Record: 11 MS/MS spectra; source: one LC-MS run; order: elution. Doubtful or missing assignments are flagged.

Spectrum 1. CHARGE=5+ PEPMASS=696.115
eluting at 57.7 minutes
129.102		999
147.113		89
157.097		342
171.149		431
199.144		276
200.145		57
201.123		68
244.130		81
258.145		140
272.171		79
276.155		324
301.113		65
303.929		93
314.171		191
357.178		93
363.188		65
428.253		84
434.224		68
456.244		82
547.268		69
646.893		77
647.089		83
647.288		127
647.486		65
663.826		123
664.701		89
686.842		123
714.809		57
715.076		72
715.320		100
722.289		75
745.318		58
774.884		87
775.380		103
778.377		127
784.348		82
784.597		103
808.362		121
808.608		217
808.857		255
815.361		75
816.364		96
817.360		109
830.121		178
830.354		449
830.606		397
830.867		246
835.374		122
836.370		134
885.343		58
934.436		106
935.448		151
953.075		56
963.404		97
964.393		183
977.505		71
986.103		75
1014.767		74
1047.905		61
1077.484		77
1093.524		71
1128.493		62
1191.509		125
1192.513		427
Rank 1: GVSPNYPRPC(+57.02)QPC(+57.02)HC(+57.02)DPTGSLSEVC(+57.02)VKDEK as its M+3 isotope
Reliability: weak
Lower-ranked matches: GVSPN(+0.98)YPRPC(+57.02)QPC(+57.02)HC(+57.02)DPTGSLSEVC(+57.02)VKDEK as its M+2 isotope - very weak
A deamidated peptide is hard to tell from a heavier isotope of the unmodified one.
Labelled peaks (top candidate):
129.102		999 (a2)
147.113		89 (y1)
157.097		342 (b2)
171.149		431 (n/a)
199.144		276 (n/a)
200.145		57 (n/a)
201.123		68 (n/a)
244.130		81 (b3)
258.145		140 (y2-H2O)
272.171		79 (n/a)
276.155		324 (y2)
301.113		65 (n/a)
303.929		93 (n/a)
314.171		191 (n/a)
357.178		93 (n/a)
363.188		65 (n/a)
428.253		84 (n/a)
434.224		68 (n/a)
456.244		82 (int(PTGSL))
547.268		69 (y9(2+))
646.893		77 (y27(5+))
647.089		83 (y27(5+)+i)
647.288		127 (y27(5+)+2i)
647.486		65 (y27(5+)+3i)
663.826		123 (n/a)
664.701		89 (n/a)
686.842		123 (n/a)
714.809		57 (n/a)
715.076		72 (n/a)
715.320		100 (n/a)
722.289		75 (n/a)
745.318		58 (n/a)
774.884		87 (y14(2+))
775.380		103 (y14(2+)+i)
778.377		127 (y6)
784.348		82 (n/a)
784.597		103 (n/a)
808.362		121 (n/a)
808.608		217 (n/a)
808.857		255 (n/a)
815.361		75 (n/a)
816.364		96 (n/a)
817.360		109 (b14-NH3(2+))
830.121		178 (n/a)
830.354		449 (n/a)
830.606		397 (n/a)
830.867		246 (n/a)
835.374		122 (n/a)
836.370		134 (n/a)
885.343		58 (n/a)
934.436		106 (n/a)
935.448		151 (n/a)
953.075		56 (n/a)
963.404		97 (b16(2+))
964.393		183 (n/a)
977.505		71 (n/a)
986.103		75 (n/a)
1014.767		74 (n/a)
1047.905		61 (n/a)
1077.484		77 (y27(3+))
1093.524		71 (y9)
1128.493		62 (n/a)
1191.509		125 (n/a)
1192.513		427 (n/a)

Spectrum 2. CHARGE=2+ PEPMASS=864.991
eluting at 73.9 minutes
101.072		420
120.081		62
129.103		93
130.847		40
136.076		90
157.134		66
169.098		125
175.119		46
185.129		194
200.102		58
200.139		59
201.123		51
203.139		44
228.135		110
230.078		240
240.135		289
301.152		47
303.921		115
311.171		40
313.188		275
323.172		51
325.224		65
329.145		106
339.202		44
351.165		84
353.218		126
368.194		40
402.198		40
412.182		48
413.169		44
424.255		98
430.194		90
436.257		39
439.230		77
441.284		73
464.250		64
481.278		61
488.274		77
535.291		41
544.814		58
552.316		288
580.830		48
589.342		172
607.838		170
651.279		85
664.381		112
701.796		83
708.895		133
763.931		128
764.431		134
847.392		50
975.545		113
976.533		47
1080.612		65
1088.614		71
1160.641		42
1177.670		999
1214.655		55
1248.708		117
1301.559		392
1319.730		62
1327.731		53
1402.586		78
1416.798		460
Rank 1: IAQPAAPPARPASALNLA
Reliability: strong
Explained intensity: 55%
Source protein: Synaptopodin-2 (Synpo2, Q91YE8)
Labelled peaks:
101.072		420 (Q immonium)
120.081		62 (n/a)
129.103		93 (n/a)
130.847		40 (n/a)
136.076		90 (n/a)
157.134		66 (a2)
169.098		125 (int(PA))
175.119		46 (n/a)
185.129		194 (b2)
200.102		58 (int(AQ))
200.139		59 (int(LN-CO))
201.123		51 (n/a)
203.139		44 (y2)
228.135		110 (int(LN))
230.078		240 (n/a)
240.135		289 (int(PAA))
301.152		47 (n/a)
303.921		115 (n/a)
311.171		40 (n/a)
313.188		275 (b3)
323.172		51 (n/a)
325.224		65 (n/a)
329.145		106 (n/a)
339.202		44 (n/a)
351.165		84 (n/a)
353.218		126 (n/a)
368.194		40 (int(AQPA))
402.198		40 (n/a)
412.182		48 (n/a)
413.169		44 (n/a)
424.255		98 (n/a)
430.194		90 (n/a)
436.257		39 (n/a)
439.230		77 (n/a)
441.284		73 (n/a)
464.250		64 (b5-NH3)
481.278		61 (b5)
488.274		77 (n/a)
535.291		41 (b6-NH3)
544.814		58 (n/a)
552.316		288 (b6)
580.830		48 (y12-NH3(2+))
589.342		172 (y12(2+))
607.838		170 (n/a)
651.279		85 (n/a)
664.381		112 (n/a)
701.796		83 (n/a)
708.895		133 (n/a)
763.931		128 (b16(2+))
764.431		134 (b16(2+)+i)
847.392		50 (n/a)
975.545		113 (n/a)
976.533		47 (n/a)
1080.612		65 (y11)
1088.614		71 (n/a)
1160.641		42 (y12-NH3)
1177.670		999 (y12)
1214.655		55 (n/a)
1248.708		117 (y13)
1301.559		392 (n/a)
1319.730		62 (n/a)
1327.731		53 (n/a)
1402.586		78 (n/a)
1416.798		460 (y15)

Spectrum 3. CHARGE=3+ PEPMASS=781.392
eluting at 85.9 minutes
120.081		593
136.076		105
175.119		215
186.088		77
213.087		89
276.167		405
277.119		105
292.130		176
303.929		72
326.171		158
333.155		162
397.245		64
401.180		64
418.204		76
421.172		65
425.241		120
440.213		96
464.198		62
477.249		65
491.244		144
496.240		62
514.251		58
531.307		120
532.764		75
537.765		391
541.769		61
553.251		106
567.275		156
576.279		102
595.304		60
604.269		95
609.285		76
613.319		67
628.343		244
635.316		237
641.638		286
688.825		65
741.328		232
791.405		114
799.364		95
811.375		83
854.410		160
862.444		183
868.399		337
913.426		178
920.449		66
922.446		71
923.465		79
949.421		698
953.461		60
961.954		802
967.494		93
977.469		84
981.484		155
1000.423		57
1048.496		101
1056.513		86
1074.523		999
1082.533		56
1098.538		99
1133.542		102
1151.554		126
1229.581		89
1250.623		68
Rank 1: VVHC(+57.02)SDLGLTSVPN(+0.98)NIPFDTR
Reliability: very strong
Explained intensity: 44%
Source protein: Asporin (Aspn, Q99MQ4)
Labelled peaks:
120.081		593 (F immonium)
136.076		105 (n/a)
175.119		215 (y1)
186.088		77 (n/a)
213.087		89 (int(PN(+0.98)))
276.167		405 (y2)
277.119		105 (n/a)
292.130		176 (n/a)
303.929		72 (n/a)
326.171		158 (n/a)
333.155		162 (n/a)
397.245		64 (n/a)
401.180		64 (n/a)
418.204		76 (n/a)
421.172		65 (n/a)
425.241		120 (n/a)
440.213		96 (int(PN(+0.98)NI))
464.198		62 (n/a)
477.249		65 (n/a)
491.244		144 (b9(2+))
496.240		62 (n/a)
514.251		58 (n/a)
531.307		120 (n/a)
532.764		75 (b10-H2O(2+))
537.765		391 (y9(2+))
541.769		61 (b10(2+))
553.251		106 (n/a)
567.275		156 (n/a)
576.279		102 (b11-H2O(2+))
595.304		60 (n/a)
604.269		95 (n/a)
609.285		76 (n/a)
613.319		67 (n/a)
628.343		244 (n/a)
635.316		237 (y5)
641.638		286 (n/a)
688.825		65 (n/a)
741.328		232 (n/a)
791.405		114 (n/a)
799.364		95 (n/a)
811.375		83 (b7)
854.410		160 (n/a)
862.444		183 (y7)
868.399		337 (b8)
913.426		178 (n/a)
920.449		66 (n/a)
922.446		71 (n/a)
923.465		79 (n/a)
949.421		698 (n/a)
953.461		60 (n/a)
961.954		802 (n/a)
967.494		93 (n/a)
977.469		84 (y8)
981.484		155 (b9)
1000.423		57 (n/a)
1048.496		101 (n/a)
1056.513		86 (y9-H2O)
1074.523		999 (y9)
1082.533		56 (b10)
1098.538		99 (n/a)
1133.542		102 (n/a)
1151.554		126 (b11-H2O)
1229.581		89 (n/a)
1250.623		68 (b12-H2O)

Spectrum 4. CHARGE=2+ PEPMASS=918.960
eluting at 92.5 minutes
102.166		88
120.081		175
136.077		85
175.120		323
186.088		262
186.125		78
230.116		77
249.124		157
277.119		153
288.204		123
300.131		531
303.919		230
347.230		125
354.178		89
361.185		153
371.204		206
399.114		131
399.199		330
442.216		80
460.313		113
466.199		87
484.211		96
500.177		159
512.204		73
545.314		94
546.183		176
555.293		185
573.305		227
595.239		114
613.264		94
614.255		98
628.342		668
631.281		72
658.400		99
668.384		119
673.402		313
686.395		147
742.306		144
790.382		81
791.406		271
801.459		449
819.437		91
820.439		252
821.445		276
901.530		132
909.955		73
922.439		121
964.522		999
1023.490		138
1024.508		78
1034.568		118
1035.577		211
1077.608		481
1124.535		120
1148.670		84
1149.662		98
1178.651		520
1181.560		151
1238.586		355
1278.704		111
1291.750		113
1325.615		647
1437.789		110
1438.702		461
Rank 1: FED(-18.01)GDLTLYQSNAILR
Reliability: weak
Lower-ranked matches: FEDGD(-18.01)LTLYQSNAILR - weak
The site of the modification is ambiguous.
Labelled peaks (top candidate):
102.166		88 (n/a)
120.081		175 (F immonium)
136.077		85 (Y immonium)
175.120		323 (y1)
186.088		262 (n/a)
186.125		78 (n/a)
230.116		77 (n/a)
249.124		157 (a2)
277.119		153 (b2)
288.204		123 (y2)
300.131		531 (n/a)
303.919		230 (n/a)
347.230		125 (n/a)
354.178		89 (n/a)
361.185		153 (n/a)
371.204		206 (n/a)
399.114		131 (int(ED(-18.01)GD))
399.199		330 (n/a)
442.216		80 (n/a)
460.313		113 (n/a)
466.199		87 (n/a)
484.211		96 (n/a)
500.177		159 (n/a)
512.204		73 (n/a)
545.314		94 (n/a)
546.183		176 (b5)
555.293		185 (n/a)
573.305		227 (n/a)
595.239		114 (n/a)
613.264		94 (n/a)
614.255		98 (n/a)
628.342		668 (n/a)
631.281		72 (n/a)
658.400		99 (n/a)
668.384		119 (n/a)
673.402		313 (y6)
686.395		147 (n/a)
742.306		144 (b7-H2O)
790.382		81 (n/a)
791.406		271 (n/a)
801.459		449 (y7)
819.437		91 (n/a)
820.439		252 (n/a)
821.445		276 (n/a)
901.530		132 (n/a)
909.955		73 (parent-H2O(2+))
922.439		121 (n/a)
964.522		999 (y8)
1023.490		138 (n/a)
1024.508		78 (n/a)
1034.568		118 (n/a)
1035.577		211 (n/a)
1077.608		481 (y9)
1124.535		120 (n/a)
1148.670		84 (n/a)
1149.662		98 (n/a)
1178.651		520 (y10)
1181.560		151 (n/a)
1238.586		355 (n/a)
1278.704		111 (n/a)
1291.750		113 (y11)
1325.615		647 (n/a)
1437.789		110 (n/a)
1438.702		461 (n/a)

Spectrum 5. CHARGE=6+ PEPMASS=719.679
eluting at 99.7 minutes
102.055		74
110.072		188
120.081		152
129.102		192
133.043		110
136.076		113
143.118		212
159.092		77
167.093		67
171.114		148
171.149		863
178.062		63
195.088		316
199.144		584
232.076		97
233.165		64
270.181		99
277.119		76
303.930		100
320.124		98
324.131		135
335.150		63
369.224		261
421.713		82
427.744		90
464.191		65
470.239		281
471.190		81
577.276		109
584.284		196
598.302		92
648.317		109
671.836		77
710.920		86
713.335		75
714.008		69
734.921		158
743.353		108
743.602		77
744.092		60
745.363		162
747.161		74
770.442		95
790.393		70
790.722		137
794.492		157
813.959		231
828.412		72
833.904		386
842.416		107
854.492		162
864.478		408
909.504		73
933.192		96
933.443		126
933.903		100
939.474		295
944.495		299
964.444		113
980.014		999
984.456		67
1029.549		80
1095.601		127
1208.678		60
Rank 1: GHEFIPTLYHFPTNC(+57.02)EAC(+57.02)MKPLWHMFKPPPALEC(+57.02)R as its M+1 isotope
Reliability: strong
Explained intensity: 29%
Source protein: Rho-associated protein kinase 2 (Rock2, P70336)
Labelled peaks:
102.055		74 (E immonium)
110.072		188 (H immonium)
120.081		152 (F immonium)
129.102		192 (n/a)
133.043		110 (C(cam) immonium)
136.076		113 (Y immonium)
143.118		212 (n/a)
159.092		77 (W immonium)
167.093		67 (a2)
171.114		148 (n/a)
171.149		863 (n/a)
178.062		63 (n/a)
195.088		316 (b2)
199.144		584 (n/a)
232.076		97 (n/a)
233.165		64 (n/a)
270.181		99 (n/a)
277.119		76 (n/a)
303.930		100 (n/a)
320.124		98 (n/a)
324.131		135 (b3)
335.150		63 (y2)
369.224		261 (n/a)
421.713		82 (y7(2+))
427.744		90 (n/a)
464.191		65 (y3)
470.239		281 (y8(2+))
471.190		81 (n/a)
577.276		109 (y4)
584.284		196 (b5)
598.302		92 (b10(2+))
648.317		109 (y5)
671.836		77 (b11(2+))
710.920		86 (n/a)
713.335		75 (n/a)
714.008		69 (n/a)
734.921		158 (n/a)
743.353		108 (n/a)
743.602		77 (n/a)
744.092		60 (n/a)
745.363		162 (y6)
747.161		74 (n/a)
770.442		95 (n/a)
790.393		70 (y19(3+))
790.722		137 (y19(3+)+i)
794.492		157 (n/a)
813.959		231 (n/a)
828.412		72 (n/a)
833.904		386 (n/a)
842.416		107 (y7)
854.492		162 (n/a)
864.478		408 (n/a)
909.504		73 (n/a)
933.192		96 (n/a)
933.443		126 (n/a)
933.903		100 (n/a)
939.474		295 (y8)
944.495		299 (n/a)
964.444		113 (n/a)
980.014		999 (n/a)
984.456		67 (n/a)
1029.549		80 (n/a)
1095.601		127 (n/a)
1208.678		60 (n/a)

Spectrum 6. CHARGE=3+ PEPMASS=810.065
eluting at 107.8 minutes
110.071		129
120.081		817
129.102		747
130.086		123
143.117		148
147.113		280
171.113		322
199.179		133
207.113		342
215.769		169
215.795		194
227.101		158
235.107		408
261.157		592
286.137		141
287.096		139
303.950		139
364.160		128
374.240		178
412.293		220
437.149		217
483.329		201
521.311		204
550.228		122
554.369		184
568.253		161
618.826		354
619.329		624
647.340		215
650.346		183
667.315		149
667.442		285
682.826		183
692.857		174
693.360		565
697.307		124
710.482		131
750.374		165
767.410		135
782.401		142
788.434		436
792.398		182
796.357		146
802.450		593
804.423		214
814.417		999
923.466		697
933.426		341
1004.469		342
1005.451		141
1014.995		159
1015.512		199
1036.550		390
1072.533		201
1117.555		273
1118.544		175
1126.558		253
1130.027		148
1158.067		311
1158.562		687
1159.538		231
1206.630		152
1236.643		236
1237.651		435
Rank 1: IGN(+0.98)NFM(+15.99)DGLKDGIILC(+57.02)EFINK
Reliability: weak
Lower-ranked matches: IGNN(+0.98)FM(+15.99)DGLKDGIILC(+57.02)EFINK - very weak
The site of the modification is ambiguous.
Source protein: Calponin-1 (Cnn1, Q08091)
Labelled peaks (top candidate):
110.071		129 (n/a)
120.081		817 (F immonium)
129.102		747 (y1-H2O)
130.086		123 (y1-NH3)
143.117		148 (a2)
147.113		280 (y1)
171.113		322 (b2)
199.179		133 (n/a)
207.113		342 (n/a)
215.769		169 (n/a)
215.795		194 (n/a)
227.101		158 (n/a)
235.107		408 (n/a)
261.157		592 (y2)
286.137		141 (b3)
287.096		139 (n/a)
303.950		139 (n/a)
364.160		128 (n/a)
374.240		178 (y3)
412.293		220 (n/a)
437.149		217 (int(C(+57.02)EF))
483.329		201 (n/a)
521.311		204 (y4)
550.228		122 (n/a)
554.369		184 (n/a)
568.253		161 (n/a)
618.826		354 (n/a)
619.329		624 (n/a)
647.340		215 (n/a)
650.346		183 (y5)
667.315		149 (n/a)
667.442		285 (n/a)
682.826		183 (n/a)
692.857		174 (n/a)
693.360		565 (n/a)
697.307		124 (n/a)
710.482		131 (n/a)
750.374		165 (n/a)
767.410		135 (n/a)
782.401		142 (n/a)
788.434		436 (n/a)
792.398		182 (n/a)
796.357		146 (n/a)
802.450		593 (n/a)
804.423		214 (n/a)
814.417		999 (n/a)
923.466		697 (y7)
933.426		341 (n/a)
1004.469		342 (n/a)
1005.451		141 (n/a)
1014.995		159 (y17(2+))
1015.512		199 (n/a)
1036.550		390 (y8)
1072.533		201 (n/a)
1117.555		273 (n/a)
1118.544		175 (n/a)
1126.558		253 (n/a)
1130.027		148 (n/a)
1158.067		311 (y20(2+))
1158.562		687 (y20(2+)+i)
1159.538		231 (n/a)
1206.630		152 (n/a)
1236.643		236 (n/a)
1237.651		435 (n/a)

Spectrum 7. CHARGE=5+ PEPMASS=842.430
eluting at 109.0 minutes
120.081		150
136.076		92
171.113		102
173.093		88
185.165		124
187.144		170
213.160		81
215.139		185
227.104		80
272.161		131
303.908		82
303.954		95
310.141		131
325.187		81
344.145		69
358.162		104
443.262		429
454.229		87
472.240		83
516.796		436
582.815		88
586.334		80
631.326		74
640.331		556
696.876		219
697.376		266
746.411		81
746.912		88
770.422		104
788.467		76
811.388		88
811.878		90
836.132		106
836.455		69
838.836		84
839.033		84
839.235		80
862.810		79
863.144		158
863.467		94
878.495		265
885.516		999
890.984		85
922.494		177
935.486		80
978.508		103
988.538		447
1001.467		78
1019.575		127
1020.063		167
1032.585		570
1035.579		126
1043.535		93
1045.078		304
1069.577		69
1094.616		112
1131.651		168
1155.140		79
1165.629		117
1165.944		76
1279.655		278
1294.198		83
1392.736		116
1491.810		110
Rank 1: LGTAEIEDAMADHPAVPETAVIGYPHDIKGEAAFAFIVLK as its M+1 isotope
Reliability: weak
Labelled peaks:
120.081		150 (F immonium)
136.076		92 (Y immonium)
171.113		102 (b2)
173.093		88 (n/a)
185.165		124 (n/a)
187.144		170 (n/a)
213.160		81 (n/a)
215.139		185 (n/a)
227.104		80 (n/a)
272.161		131 (b3)
303.908		82 (n/a)
303.954		95 (n/a)
310.141		131 (n/a)
325.187		81 (b4-H2O)
344.145		69 (n/a)
358.162		104 (int(IED))
443.262		429 (n/a)
454.229		87 (b5-H2O)
472.240		83 (b5)
516.796		436 (n/a)
582.815		88 (n/a)
586.334		80 (n/a)
631.326		74 (n/a)
640.331		556 (n/a)
696.876		219 (n/a)
697.376		266 (n/a)
746.411		81 (n/a)
746.912		88 (n/a)
770.422		104 (n/a)
788.467		76 (n/a)
811.388		88 (b16(2+))
811.878		90 (n/a)
836.132		106 (n/a)
836.455		69 (n/a)
838.836		84 (parent-NH3(5+))
839.033		84 (parent-NH3(5+)+i)
839.235		80 (parent-NH3(5+)+2i)
862.810		79 (y24(3+))
863.144		158 (y24(3+)+i)
863.467		94 (n/a)
878.495		265 (y16(2+))
885.516		999 (n/a)
890.984		85 (n/a)
922.494		177 (n/a)
935.486		80 (n/a)
978.508		103 (n/a)
988.538		447 (y18(2+))
1001.467		78 (b20-H2O(2+))
1019.575		127 (n/a)
1020.063		167 (n/a)
1032.585		570 (n/a)
1035.579		126 (n/a)
1043.535		93 (n/a)
1045.078		304 (y19(2+))
1069.577		69 (n/a)
1094.616		112 (y20(2+))
1131.651		168 (n/a)
1155.140		79 (n/a)
1165.629		117 (n/a)
1165.944		76 (n/a)
1279.655		278 (n/a)
1294.198		83 (n/a)
1392.736		116 (n/a)
1491.810		110 (n/a)

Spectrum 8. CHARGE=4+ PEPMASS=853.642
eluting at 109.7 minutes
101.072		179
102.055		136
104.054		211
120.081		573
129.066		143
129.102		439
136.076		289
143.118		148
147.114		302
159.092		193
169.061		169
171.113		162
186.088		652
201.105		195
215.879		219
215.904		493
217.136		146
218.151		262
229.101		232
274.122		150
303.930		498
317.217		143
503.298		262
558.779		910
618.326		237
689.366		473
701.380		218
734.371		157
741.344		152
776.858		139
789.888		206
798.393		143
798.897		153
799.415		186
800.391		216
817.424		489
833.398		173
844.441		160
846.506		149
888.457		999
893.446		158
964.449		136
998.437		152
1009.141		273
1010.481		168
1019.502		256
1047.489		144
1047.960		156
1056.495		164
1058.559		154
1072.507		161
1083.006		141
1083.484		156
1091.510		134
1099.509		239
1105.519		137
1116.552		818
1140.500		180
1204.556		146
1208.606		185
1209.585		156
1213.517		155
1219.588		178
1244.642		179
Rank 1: GQLS(+79.97)DDEKFLFVDKNFMNSPMAQADWVAK
Reliability: moderate
Labelled peaks:
101.072		179 (Q immonium)
102.055		136 (E immonium)
104.054		211 (M immonium)
120.081		573 (F immonium)
129.066		143 (n/a)
129.102		439 (y1-H2O)
136.076		289 (n/a)
143.118		148 (int(VA-CO))
147.114		302 (y1)
159.092		193 (W immonium)
169.061		169 (b2-NH3)
171.113		162 (int(VA))
186.088		652 (b2)
201.105		195 (int(PM-CO))
215.879		219 (n/a)
215.904		493 (n/a)
217.136		146 (n/a)
218.151		262 (y2)
229.101		232 (int(PM))
274.122		150 (n/a)
303.930		498 (n/a)
317.217		143 (y3)
503.298		262 (y4)
558.779		910 (y10(2+))
618.326		237 (y5)
689.366		473 (y6)
701.380		218 (n/a)
734.371		157 (n/a)
741.344		152 (n/a)
776.858		139 (n/a)
789.888		206 (n/a)
798.393		143 (n/a)
798.897		153 (n/a)
799.415		186 (y7-H2O)
800.391		216 (y7-NH3)
817.424		489 (y7)
833.398		173 (n/a)
844.441		160 (n/a)
846.506		149 (n/a)
888.457		999 (y8)
893.446		158 (n/a)
964.449		136 (n/a)
998.437		152 (n/a)
1009.141		273 (n/a)
1010.481		168 (n/a)
1019.502		256 (y9)
1047.489		144 (n/a)
1047.960		156 (b17(2+))
1056.495		164 (n/a)
1058.559		154 (n/a)
1072.507		161 (n/a)
1083.006		141 (n/a)
1083.484		156 (n/a)
1091.510		134 (y19-NH3(2+))
1099.509		239 (n/a)
1105.519		137 (n/a)
1116.552		818 (y10)
1140.500		180 (n/a)
1204.556		146 (n/a)
1208.606		185 (n/a)
1209.585		156 (n/a)
1213.517		155 (b10)
1219.588		178 (n/a)
1244.642		179 (n/a)

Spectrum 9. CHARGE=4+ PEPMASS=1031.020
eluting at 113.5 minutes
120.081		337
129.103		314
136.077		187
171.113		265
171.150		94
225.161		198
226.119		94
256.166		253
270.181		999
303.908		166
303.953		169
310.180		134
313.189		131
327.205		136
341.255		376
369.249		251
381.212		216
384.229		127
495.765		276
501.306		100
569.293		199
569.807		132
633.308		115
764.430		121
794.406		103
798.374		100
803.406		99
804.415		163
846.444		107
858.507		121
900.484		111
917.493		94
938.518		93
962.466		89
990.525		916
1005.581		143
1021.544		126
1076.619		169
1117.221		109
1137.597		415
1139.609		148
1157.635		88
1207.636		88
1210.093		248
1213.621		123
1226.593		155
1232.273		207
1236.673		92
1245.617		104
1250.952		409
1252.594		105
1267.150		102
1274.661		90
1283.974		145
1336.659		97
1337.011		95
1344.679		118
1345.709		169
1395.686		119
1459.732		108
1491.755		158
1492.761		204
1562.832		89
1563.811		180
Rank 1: IGVVGGSDFEKLQEQLGNDVVEKYDYVFPENGLVAYK as its M+2 isotope
Reliability: moderate
Lower-ranked matches: IGVVGGSDFEKLQEQLGN(+0.98)DVVEKYDYVFPENGLVAYK as its M+1 isotope - very weak
A deamidated peptide is hard to tell from a heavier isotope of the unmodified one.
Source protein: Phosphomannomutase 2 (Pmm2, Q9Z2M7)
Labelled peaks (top candidate):
120.081		337 (F immonium)
129.103		314 (y1-H2O)
136.077		187 (Y immonium)
171.113		265 (b2)
171.150		94 (n/a)
225.161		198 (n/a)
226.119		94 (n/a)
256.166		253 (int(GVV))
270.181		999 (b3)
303.908		166 (n/a)
303.953		169 (n/a)
310.180		134 (y2)
313.189		131 (int(GVVG))
327.205		136 (n/a)
341.255		376 (a4)
369.249		251 (b4)
381.212		216 (y3)
384.229		127 (n/a)
495.765		276 (y9(2+))
501.306		100 (n/a)
569.293		199 (y10(2+))
569.807		132 (n/a)
633.308		115 (n/a)
764.430		121 (y7)
794.406		103 (b15(2+))
798.374		100 (n/a)
803.406		99 (n/a)
804.415		163 (n/a)
846.444		107 (n/a)
858.507		121 (n/a)
900.484		111 (n/a)
917.493		94 (n/a)
938.518		93 (n/a)
962.466		89 (n/a)
990.525		916 (y9)
1005.581		143 (n/a)
1021.544		126 (n/a)
1076.619		169 (n/a)
1117.221		109 (n/a)
1137.597		415 (y10)
1139.609		148 (n/a)
1157.635		88 (n/a)
1207.636		88 (n/a)
1210.093		248 (y21(2+))
1213.621		123 (n/a)
1226.593		155 (n/a)
1232.273		207 (n/a)
1236.673		92 (y11)
1245.617		104 (n/a)
1250.952		409 (y33(3+))
1252.594		105 (n/a)
1267.150		102 (n/a)
1274.661		90 (n/a)
1283.974		145 (y34(3+))
1336.659		97 (n/a)
1337.011		95 (n/a)
1344.679		118 (n/a)
1345.709		169 (n/a)
1395.686		119 (n/a)
1459.732		108 (b14)
1491.755		158 (b27(2+))
1492.761		204 (n/a)
1562.832		89 (n/a)
1563.811		180 (n/a)

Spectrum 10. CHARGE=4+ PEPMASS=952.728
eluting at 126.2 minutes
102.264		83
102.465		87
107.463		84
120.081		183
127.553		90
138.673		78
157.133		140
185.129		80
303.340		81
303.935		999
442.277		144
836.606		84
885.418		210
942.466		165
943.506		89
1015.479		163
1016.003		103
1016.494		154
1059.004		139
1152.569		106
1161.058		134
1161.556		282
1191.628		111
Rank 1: AITPLHQFFLDTTGFSFLGC(+57.02)DDRFLTFTDVAPR as its M+2 isotope
Reliability: weak
Labelled peaks:
102.264		83 (n/a)
102.465		87 (n/a)
107.463		84 (n/a)
120.081		183 (F immonium)
127.553		90 (n/a)
138.673		78 (n/a)
157.133		140 (a2)
185.129		80 (b2)
303.340		81 (n/a)
303.935		999 (n/a)
442.277		144 (y4)
836.606		84 (n/a)
885.418		210 (y15(2+))
942.466		165 (n/a)
943.506		89 (n/a)
1015.479		163 (n/a)
1016.003		103 (n/a)
1016.494		154 (n/a)
1059.004		139 (y18(2+))
1152.569		106 (n/a)
1161.058		134 (y20(2+))
1161.556		282 (y20(2+)+i)
1191.628		111 (n/a)

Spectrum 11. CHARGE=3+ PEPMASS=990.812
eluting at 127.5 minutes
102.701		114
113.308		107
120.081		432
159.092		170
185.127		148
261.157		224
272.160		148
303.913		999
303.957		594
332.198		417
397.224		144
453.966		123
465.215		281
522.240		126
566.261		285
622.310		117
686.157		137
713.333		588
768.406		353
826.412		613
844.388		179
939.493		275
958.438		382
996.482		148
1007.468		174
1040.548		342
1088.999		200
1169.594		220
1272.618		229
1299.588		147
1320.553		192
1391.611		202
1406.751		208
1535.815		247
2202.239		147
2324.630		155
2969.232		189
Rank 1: LGTFIM(+15.99)LFNPWLQADDVFMSNHAER as its M+2 isotope
Reliability: strong
Explained intensity: 34%
Source protein: Protein-glutamine gamma-glutamyltransferase E (Tgm3, Q08189)
Labelled peaks:
102.701		114 (n/a)
113.308		107 (n/a)
120.081		432 (F immonium)
159.092		170 (W immonium)
185.127		148 (n/a)
261.157		224 (n/a)
272.160		148 (b3)
303.913		999 (n/a)
303.957		594 (n/a)
332.198		417 (n/a)
397.224		144 (int(PWL))
453.966		123 (n/a)
465.215		281 (int(VFMS))
522.240		126 (int(M(+15.99)LFN))
566.261		285 (n/a)
622.310		117 (n/a)
686.157		137 (n/a)
713.333		588 (y6)
768.406		353 (n/a)
826.412		613 (n/a)
844.388		179 (y7)
939.493		275 (b8)
958.438		382 (y16(2+))
996.482		148 (n/a)
1007.468		174 (n/a)
1040.548		342 (n/a)
1088.999		200 (y18(2+))
1169.594		220 (n/a)
1272.618		229 (n/a)
1299.588		147 (n/a)
1320.553		192 (y11)
1391.611		202 (y12)
1406.751		208 (n/a)
1535.815		247 (n/a)
2202.239		147 (n/a)
2324.630		155 (n/a)
2969.232		189 (n/a)

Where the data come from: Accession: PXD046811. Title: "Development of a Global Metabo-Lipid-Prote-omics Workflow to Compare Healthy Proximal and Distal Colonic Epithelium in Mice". This sample is of Mus musculus origin. Conditions of this sample: genotype: wild type; health: healthy. Digestion of the proteins employed trypsin. Spectra were recorded on Q Exactive HF-X using HCD fragmentation.